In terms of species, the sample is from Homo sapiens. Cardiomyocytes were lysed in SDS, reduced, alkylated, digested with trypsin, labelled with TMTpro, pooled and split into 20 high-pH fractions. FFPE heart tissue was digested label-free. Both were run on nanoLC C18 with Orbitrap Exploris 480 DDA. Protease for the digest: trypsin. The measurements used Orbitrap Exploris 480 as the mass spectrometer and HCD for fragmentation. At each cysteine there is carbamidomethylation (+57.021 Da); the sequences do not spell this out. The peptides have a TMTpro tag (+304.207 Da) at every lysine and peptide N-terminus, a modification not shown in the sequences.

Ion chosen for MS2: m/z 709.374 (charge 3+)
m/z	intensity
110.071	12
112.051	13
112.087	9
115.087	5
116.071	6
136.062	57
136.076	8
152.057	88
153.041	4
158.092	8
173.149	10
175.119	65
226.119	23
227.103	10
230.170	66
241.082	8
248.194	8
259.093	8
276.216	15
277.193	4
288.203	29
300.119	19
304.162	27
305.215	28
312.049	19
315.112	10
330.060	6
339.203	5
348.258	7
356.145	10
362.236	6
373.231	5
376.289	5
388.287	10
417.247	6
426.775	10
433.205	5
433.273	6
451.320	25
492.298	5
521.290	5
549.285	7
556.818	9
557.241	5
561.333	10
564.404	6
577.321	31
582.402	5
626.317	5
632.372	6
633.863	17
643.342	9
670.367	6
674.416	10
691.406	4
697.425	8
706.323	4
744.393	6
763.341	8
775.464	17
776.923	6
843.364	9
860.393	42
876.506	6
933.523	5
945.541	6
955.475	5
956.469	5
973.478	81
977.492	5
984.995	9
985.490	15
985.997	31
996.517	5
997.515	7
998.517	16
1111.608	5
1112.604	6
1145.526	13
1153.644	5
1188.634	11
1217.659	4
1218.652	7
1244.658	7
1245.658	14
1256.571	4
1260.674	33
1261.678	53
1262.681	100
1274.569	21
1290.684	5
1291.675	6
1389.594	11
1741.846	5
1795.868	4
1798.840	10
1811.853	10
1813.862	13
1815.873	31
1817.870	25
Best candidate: KDEGDLPGCLEER
Chance of being right: 99%
PTMs: only the fixed ones
Molecular formula: C77[13C]14H150N20[15N]4O31S
Monoisotopic mass: 2125.0971 Da
Share of listed intensity explained: 27%
Bond coverage: 10 of 12
Species: Homo sapiens
Precursor neutral mass: 2125.100 Da
Residues whose order the peaks leave open: G4-D5, C9-L10
Fragment ions:
* 112.087 = imm. R-17
* 158.092 = y1-17
* 175.119 = y1
* 304.162 = y2
* 305.215 = cleaved tag
* 315.112 = internal PGC
* 426.775 = b2^2
* 433.205 = y3
* 557.241 = internal PGCLE
* 577.321 = b5^2
* 633.863 = b6^2
* 706.323 = y5
* 763.341 = y6
* 843.364 = y7-17
* 860.393 = y7
* 955.475 = y8-18
* 973.478 = y8
* 1145.526 = y10
* 1153.644 = b5
* 1274.569 = y11
* 1389.594 = y12
Likely co-fragmented peptide: GAQLTPEELR [z=2] - y2 288.203, y3 417.247, b2 433.273, b3 561.333, y5 643.342, b4 674.416, y6 744.393, b5 775.464